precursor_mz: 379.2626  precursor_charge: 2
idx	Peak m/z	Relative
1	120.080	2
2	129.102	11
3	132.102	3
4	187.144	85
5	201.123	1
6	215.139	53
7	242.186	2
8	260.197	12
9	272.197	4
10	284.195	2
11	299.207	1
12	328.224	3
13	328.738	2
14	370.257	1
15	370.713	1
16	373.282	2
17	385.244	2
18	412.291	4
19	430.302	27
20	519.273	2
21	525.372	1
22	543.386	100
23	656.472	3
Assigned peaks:
132.102 → y1
187.144 → a2
215.139 → b2
242.186 → y2-H2O
260.197 → y2
272.197 → y5(2+)
284.195 → internal-LIG
299.207 → internal-GIK
328.224 → b3
328.738 → y6(2+)
370.257 → precursor-H2O(2+)
373.282 → y3
385.244 → b4
412.291 → y4-H2O
430.302 → y4
543.386 → y5
656.472 → y6
Putative peptide: TLIGIKL
Conf.: confident
PTMs: none; Mass error: -0.4 ppm; Explained intensity: 94%; Bond coverage: 6 of 6

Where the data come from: Experimental condition: run type: standard. MS2 fragmentation method: HCD. Material: synthetic peptides.